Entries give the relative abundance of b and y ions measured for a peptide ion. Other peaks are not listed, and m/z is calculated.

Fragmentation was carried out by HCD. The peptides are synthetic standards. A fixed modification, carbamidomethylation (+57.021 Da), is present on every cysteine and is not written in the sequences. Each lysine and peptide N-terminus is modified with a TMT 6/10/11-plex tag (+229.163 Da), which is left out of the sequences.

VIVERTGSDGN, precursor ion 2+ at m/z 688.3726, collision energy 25
  1047.5065 50 = y10+
  835.3541 10 = y8+
  706.3115 40 = y7+
  670.4337 40 = b4+
  622.3458 50 = b10++
  593.8351 999 = b9++
  550.2103 10 = y6+
  541.3911 20 = b3+
  536.3217 10 = b8++
  464.2949 20 = b6++
  442.3227 60 = b2+
  413.7710 30 = b5++
  329.2386 150 = b1+
  190.0822 10 = y2+
  133.0608 10 = y1+

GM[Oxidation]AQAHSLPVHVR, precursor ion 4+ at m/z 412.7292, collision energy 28
  807.4835 180 = y7+
  720.4515 70 = y6+
  704.3599 100 = b5+
  633.3228 90 = b4+
  619.3317 100 = b10++
  607.3674 360 = y5+
  569.7975 80 = b9++
  521.2711 539 = b8++
  510.3147 150 = y4+
  508.2934 110 = y9++
  505.2642 130 = b3+
  472.7749 250 = y8++
  464.7290 460 = b7++
  454.5751 180 = y12+++
  434.2271 220 = b2+
  421.2130 160 = b6++
  411.2463 999 = y3+
  405.5633 30 = y11+++
  404.2454 40 = y7++
  360.7294 20 = y6++
  339.1980 80 = y9+++
  315.5190 150 = y8+++
  304.1874 320 = y5++
  287.1917 70 = b1+
  274.1874 400 = y2+
  206.1268 420 = y3++
  175.1190 190 = y1+

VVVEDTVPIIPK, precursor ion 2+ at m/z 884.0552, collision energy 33
  1438.8718 10 = y11+
  1294.7820 80 = b10+
  1240.7350 20 = y9+
  1181.6979 90 = b9+
  1111.6924 20 = y8+
  1068.6139 20 = b8+
  996.6655 40 = y7+
  971.5611 390 = b7+
  895.6178 30 = y6+
  872.4927 220 = b6+
  796.5494 400 = y5+
  771.4450 210 = b5+
  656.4180 100 = b4+
  586.4125 140 = y3+
  527.3754 110 = b3+
  473.3285 999 = y2+
  428.3070 170 = b2+
  376.2757 50 = y1+
  329.2386 180 = b1+

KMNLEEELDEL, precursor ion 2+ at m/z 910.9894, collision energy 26
  1560.8344 10 = b9+
  1445.8074 10 = b8+
  1332.7234 30 = b7+
  1203.6808 30 = b6+
  1074.6382 40 = b5+
  945.5956 20 = b4+
  845.4421 789 = b10++
  832.5115 20 = b3+
  780.9208 999 = b9++
  723.4073 360 = b8++
  718.4686 10 = b2+
  666.8653 460 = b7++
  602.3440 130 = b6++
  587.4281 30 = b1+
  537.8228 100 = b5++
  489.2555 10 = y4+
  376.1714 20 = y3+

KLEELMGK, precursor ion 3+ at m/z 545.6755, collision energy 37
  1259.7434 20 = b7+
  1202.7219 70 = b6+
  1071.6814 90 = b5+
  1048.5909 190 = y7+
  958.5974 160 = b4+
  935.5070 160 = y6+
  829.5547 50 = b3+
  806.4644 290 = y5+
  700.5121 30 = b2+
  677.4218 340 = y4+
  630.3753 100 = b7++
  601.8646 230 = b6++
  587.4281 80 = b1+
  564.3377 609 = y3+
  479.8023 999 = b4++
  433.2972 649 = y2+
  415.2810 589 = b3++
  376.2757 150 = y1+
  350.7597 150 = b2++
  294.2177 220 = b1++
  282.6725 20 = y3++

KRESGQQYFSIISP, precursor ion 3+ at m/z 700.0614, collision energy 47
  1272.7424 20 = b7+
  1144.6838 30 = b6+
  872.5718 10 = b3+
  835.4567 60 = b10++
  826.4345 130 = y7+
  791.9407 130 = b9++
  718.4066 330 = b8++
  636.8749 689 = b7++
  587.4281 70 = b1+
  572.8456 290 = b6++
  508.8163 60 = b5++
  480.3055 10 = b4++
  436.7896 60 = b3++
  372.2682 30 = b2++
  294.2177 10 = b1++
  203.1026 460 = y2+
  116.0706 999 = y1+

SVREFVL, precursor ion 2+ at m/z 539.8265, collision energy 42
  848.4828 208 = b5+
  762.4509 333 = y6+
  663.3824 208 = y5+
  474.2792 375 = b6++
  424.7450 832 = b5++
  416.2707 999 = b2+
  351.2108 999 = b4++
  317.2022 541 = b1+
  231.1703 583 = y2+
  132.1019 666 = y1+

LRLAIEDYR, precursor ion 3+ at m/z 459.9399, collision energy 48
  879.4570 10 = y7+
  766.3730 30 = y6+
  695.3359 20 = y5+
  683.4766 20 = b4+
  612.4395 20 = b3+
  582.2518 40 = y4+
  520.8187 40 = b7++
  499.3554 30 = b2+
  463.3052 40 = b6++
  453.2092 40 = y3+
  398.7840 30 = b5++
  343.2543 150 = b1+
  342.2419 90 = b4++
  338.1823 999 = y2+
  306.7234 30 = b3++
  250.1813 180 = b2++
  175.1190 420 = y1+

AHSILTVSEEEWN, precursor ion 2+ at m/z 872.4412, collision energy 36
  1425.7423 73 = b11+
  1296.6997 122 = b10+
  1167.6571 97 = b9+
  1038.6145 146 = b8+
  951.5825 268 = b7+
  852.5141 512 = b6+
  806.4144 24 = b12++
  751.4664 975 = b5+
  713.3748 49 = b11++
  648.8535 146 = b10++
  638.3823 999 = b4+
  584.3322 122 = b9++
  525.2983 804 = b3+
  519.8109 292 = b8++
  476.2949 146 = b7++
  438.2662 439 = b2+
  426.7607 707 = b6++
  319.1401 366 = y2+
  301.2073 244 = b1+
  133.0608 268 = y1+

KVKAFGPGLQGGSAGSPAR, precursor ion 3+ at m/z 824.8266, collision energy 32
  1429.7183 50 = y16+
  1358.6812 70 = y15+
  1318.8813 70 = b6+
  1261.8600 70 = b5+
  1211.6127 270 = y14+
  1154.5913 260 = y13+
  1149.6805 260 = b18++
  1114.7915 40 = b4+
  1065.6355 380 = b16++
  1057.5385 60 = y12+
  1022.1196 120 = b15++
  1000.5170 100 = y11+
  993.6088 110 = b14++
  958.0903 120 = b13++
  943.5259 170 = y18++
  914.5742 110 = b12++
  893.9917 140 = y17++
  887.4330 390 = y10+
  886.0635 100 = b11++
  857.5528 599 = b10++
  793.5235 649 = b9++
  759.3744 589 = y9+
  736.9814 400 = b8++
  708.4707 60 = b7++
  702.3529 120 = y8+
  686.4965 120 = b2+
  679.8442 30 = y15++
  659.9443 969 = b6++
  645.3315 50 = y7+
  631.4336 999 = b5++
  606.3100 110 = y14++
  587.4281 290 = b1+
  577.7993 230 = y13++
  558.2994 100 = y6+
  557.8994 569 = b4++
  522.3809 440 = b3++
  487.2623 110 = y5+
  430.2408 30 = y4+
  343.7519 40 = b2++
  343.2088 230 = y3+
  294.2177 50 = b1++
  175.1190 559 = y1+

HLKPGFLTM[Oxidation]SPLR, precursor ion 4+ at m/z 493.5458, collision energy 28
  833.4550 30 = y7+
  793.9601 10 = b10++
  750.4441 20 = b9++
  720.3709 300 = y6+
  676.9264 160 = b8++
  626.4025 539 = b7++
  619.3232 350 = y5+
  569.8605 919 = b6++
  567.8024 90 = y10++
  529.6425 20 = b10+++
  500.6318 50 = b9+++
  496.3263 230 = b5++
  480.3132 20 = b2+
  472.2878 539 = y4+
  451.6200 130 = b8+++
  419.2892 999 = b3++
  417.9374 150 = b7+++
  417.2311 30 = y7++
  385.2558 260 = y3+
  380.2428 360 = b6+++
  367.2291 60 = b1+
  360.6891 140 = y6++
  331.2199 170 = b5+++
  310.1653 50 = y5++
  288.2030 20 = y2+
  279.8619 40 = b3+++
  236.6475 20 = y4++
  193.1315 50 = y3++
  175.1190 60 = y1+

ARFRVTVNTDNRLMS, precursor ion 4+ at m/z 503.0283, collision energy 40
  950.4360 100 = y8+
  836.3931 290 = y7+
  752.4151 210 = b11++
  735.3454 430 = y6+
  703.3644 100 = y12++
  695.3936 460 = b10++
  637.8802 70 = b9++
  620.3185 999 = y5+
  587.3563 549 = b8++
  553.9796 599 = b12+++
  530.3349 270 = b7++
  506.2755 160 = y4+
  501.9458 210 = b11+++
  480.8007 240 = b6++
  463.9315 949 = b10+++
  430.2768 80 = b5++
  425.5892 130 = b9+++
  391.9066 619 = b8+++
  380.7426 110 = b4++
  353.8923 50 = b7+++
  320.8695 300 = b6+++
  301.2073 170 = b1+
  287.1870 80 = b5+++
  254.1642 90 = b4+++
  237.0903 110 = y2+
  229.1579 120 = b2++
  106.0499 539 = y1+

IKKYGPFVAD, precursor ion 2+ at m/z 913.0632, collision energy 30
  1482.8721 50 = y9+
  1277.8549 60 = b5+
  1220.8334 40 = b4+
  1125.6141 40 = y8+
  1057.7700 40 = b3+
  846.5444 759 = b9++
  811.0259 999 = b8++
  761.4916 619 = b7++
  741.9397 60 = y9++
  700.5121 60 = b2+
  687.9575 20 = b6++
  639.4311 230 = b5++
  548.2715 30 = y5+
  343.2543 80 = b1+